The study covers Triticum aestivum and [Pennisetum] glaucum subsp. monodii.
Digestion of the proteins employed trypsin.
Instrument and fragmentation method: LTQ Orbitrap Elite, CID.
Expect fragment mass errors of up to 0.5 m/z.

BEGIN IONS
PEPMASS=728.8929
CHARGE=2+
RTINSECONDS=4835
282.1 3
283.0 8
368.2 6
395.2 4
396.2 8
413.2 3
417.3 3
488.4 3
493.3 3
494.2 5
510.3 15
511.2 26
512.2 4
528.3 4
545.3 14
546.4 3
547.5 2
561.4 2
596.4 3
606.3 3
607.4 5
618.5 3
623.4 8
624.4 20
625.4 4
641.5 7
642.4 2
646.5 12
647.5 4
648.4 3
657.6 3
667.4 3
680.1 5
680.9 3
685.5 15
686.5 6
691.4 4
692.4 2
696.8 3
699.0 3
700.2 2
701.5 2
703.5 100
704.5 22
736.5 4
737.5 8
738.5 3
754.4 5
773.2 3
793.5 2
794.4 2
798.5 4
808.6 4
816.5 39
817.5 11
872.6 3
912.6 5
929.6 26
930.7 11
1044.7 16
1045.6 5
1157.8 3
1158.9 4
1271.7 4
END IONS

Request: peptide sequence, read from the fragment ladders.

For the precursor at m/z 728.8929 in charge state 2+, the neutral mass is 1455.771 Da.

Here is the y series, read from the C-terminus and starting from water plus a proton (19.018):
y? 417.3: +398.3 = a gap, left open
y? 488.4: +71.1 = A
y? 545.3: +56.9 = G
y? 646.5: +101.2 = T
y? 703.5: +57.0 = G
y? 816.5: +113.0 = L/I
y? 929.6: +113.1 = L/I
y? 1044.7: +115.1 = D
y? 1157.8: +113.1 = L/I
y? 1271.7: +113.9 = N
Taking the last y ion from MH+ leaves 185.1 = a mass that would fit A + N, or G + K/Q

The b ladder begins at 1.007 (a proton) and is read from the N-terminus:
b? 413.2: +412.2 = a gap, left open
b? 528.3: +115.1 = D
b? 641.5: +113.2 = L/I
b? 754.4: +112.9 = L/I

What the steps support is <gap 185.1>NLDLLGTGA<gap 398.3>; they leave the rest open. Mass does not tell L from I, so L stands for either.

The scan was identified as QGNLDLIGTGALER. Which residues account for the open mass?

185.1 = QG (calculated 185.080)
398.3 = LER (calculated 398.228)
Total: 1455.768 Da calculated, 1455.771 Da from the precursor.

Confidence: 99%
Assignments: b4-H2O at 395.2; b4-NH3 at 396.2; b4 at 413.2; y3 at 417.3; y4 at 488.4; b5-H2O at 510.3; b5-NH3 at 511.2; b5-NH3 isotope at 512.2; b5 at 528.3; y5 at 545.3; y5 isotope at 546.4; b6-H2O at 623.4; b6-NH3 at 624.4; b6-NH3 isotope at 625.4; b6 at 641.5; b6 isotope at 642.4; y6 at 646.5; y6 isotope at 647.5; y7-H2O at 685.5; y7 at 703.5; y7 isotope at 704.5; b7-H2O at 736.5; b7-NH3 at 737.5; b7-NH3 isotope at 738.5; b7 at 754.4; b8-H2O at 793.5; y8-H2O at 798.5; y8 at 816.5; y8 isotope at 817.5; y9 at 929.6; y9 isotope at 930.7; y10 at 1044.7; y10 isotope at 1045.6; y11 at 1157.8; y12 at 1271.7